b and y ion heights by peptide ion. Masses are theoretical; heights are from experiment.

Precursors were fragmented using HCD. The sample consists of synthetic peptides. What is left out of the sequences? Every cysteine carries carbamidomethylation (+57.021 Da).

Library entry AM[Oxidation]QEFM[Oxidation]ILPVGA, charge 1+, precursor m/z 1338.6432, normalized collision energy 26
'343.198' '15' y4
'456.282' '9' y5
'476.181' '14' b4
'623.249' '16' b5
'770.285' '40' b6
'883.369' '96' b7
'996.453' '100' b8
'1093.506' '4' b9
'1192.574' '16' b10

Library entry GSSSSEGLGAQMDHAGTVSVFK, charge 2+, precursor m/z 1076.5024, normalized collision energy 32
'145.061' '6' b2
'147.113' '31' y1
'232.093' '3' b3
'294.181' '100' y2
'319.125' '4' b4
'393.250' '22' y3
'406.157' '3' b5
'480.282' '63' y4
'535.199' '4' b6
'579.350' '14' y5
'592.221' '9' b7
'596.295' '2' y11²⁺
'680.398' '9' y6
'695.843' '4' y13²⁺
'705.305' '11' b8
'708.296' '3' b15²⁺
'724.354' '17' y14²⁺
'737.419' '43' y7
'762.326' '5' b9
'780.896' '12' y15²⁺
'787.331' '3' b17²⁺
'808.456' '35' y8
'809.406' '43' y16²⁺
'833.364' '7' b10
'836.865' '2' b18²⁺
'873.928' '11' y17²⁺
'880.381' '10' b19²⁺
'917.444' '12' y18²⁺
'929.915' '1' b20²⁺
'945.515' '47' y9
'960.960' '8' y19²⁺
'1004.476' '10' y20²⁺
'1047.992' '2' y21²⁺
'1060.542' '26' y10
'1092.463' '2' b12
'1191.583' '28' y11
'1319.641' '23' y12
'1344.548' '10' b14
'1390.678' '21' y13
'1415.586' '11' b15
'1447.700' '73' y14
'1472.607' '5' b16
'1560.784' '10' y15
'1573.655' '6' b17
'1617.805' '24' y16
'1672.723' '6' b18
'1746.848' '5' y17
'1759.755' '4' b19
'1833.880' '3' y18
'1858.824' '5' b20

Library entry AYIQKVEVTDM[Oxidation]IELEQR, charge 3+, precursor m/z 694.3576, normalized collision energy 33
'175.119' '36' y1
'235.108' '51' b2
'303.178' '43' y2
'348.192' '11' b3
'432.220' '21' y3
'466.266' '6' b8²⁺
'476.250' '5' b4
'545.304' '61' y4
'574.303' '8' b10²⁺
'674.347' '100' y5
'703.414' '19' b6
'787.431' '49' y6
'832.456' '25' b7
'931.525' '97' b8
'934.466' '18' y7
'1049.493' '17' y8
'1150.541' '14' y9